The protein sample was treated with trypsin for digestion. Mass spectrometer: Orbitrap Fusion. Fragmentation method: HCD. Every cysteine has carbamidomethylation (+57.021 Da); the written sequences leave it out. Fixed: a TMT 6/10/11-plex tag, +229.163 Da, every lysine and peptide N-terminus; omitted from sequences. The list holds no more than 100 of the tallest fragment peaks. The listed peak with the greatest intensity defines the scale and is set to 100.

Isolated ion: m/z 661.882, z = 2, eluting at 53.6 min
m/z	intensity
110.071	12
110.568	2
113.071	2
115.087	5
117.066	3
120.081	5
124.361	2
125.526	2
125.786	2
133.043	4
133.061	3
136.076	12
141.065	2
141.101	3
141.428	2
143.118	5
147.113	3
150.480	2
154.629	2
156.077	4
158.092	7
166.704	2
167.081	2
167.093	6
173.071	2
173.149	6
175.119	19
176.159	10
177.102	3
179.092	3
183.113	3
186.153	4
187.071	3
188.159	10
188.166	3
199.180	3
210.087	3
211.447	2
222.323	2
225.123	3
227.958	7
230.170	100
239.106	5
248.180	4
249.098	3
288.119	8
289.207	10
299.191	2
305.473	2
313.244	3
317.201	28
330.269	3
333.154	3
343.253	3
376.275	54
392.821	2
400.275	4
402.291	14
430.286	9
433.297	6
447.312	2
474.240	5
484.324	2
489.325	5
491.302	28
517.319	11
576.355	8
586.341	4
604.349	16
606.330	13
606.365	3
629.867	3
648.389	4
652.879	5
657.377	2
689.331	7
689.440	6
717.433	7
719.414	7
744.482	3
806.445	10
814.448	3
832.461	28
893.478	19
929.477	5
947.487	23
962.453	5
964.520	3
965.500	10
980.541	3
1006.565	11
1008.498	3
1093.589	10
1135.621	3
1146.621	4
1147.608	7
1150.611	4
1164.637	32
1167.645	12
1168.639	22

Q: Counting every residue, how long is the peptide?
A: 8 residues in total.

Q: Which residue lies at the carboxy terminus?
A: It is lysine (K).

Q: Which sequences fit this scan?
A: SLSSLDDK (prob. 99%)

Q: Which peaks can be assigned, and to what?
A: 230.170 -> tag ion, 289.207 -> a1, 317.201 -> b1, 376.275 -> y1, 402.291 -> a2, 430.286 -> b2, 489.325 -> a3, 491.302 -> y2, 517.319 -> b3, 576.355 -> a4, 586.341 -> b4-H2O, 604.349 -> b4, 606.330 -> y3, 652.879 -> p-H2O++, 689.440 -> a5, 717.433 -> b5, 719.414 -> y4, 806.445 -> y5, 814.448 -> b6-H2O, 832.461 -> b6, 893.478 -> y6, 929.477 -> b7-H2O, 947.487 -> b7, 1006.565 -> y7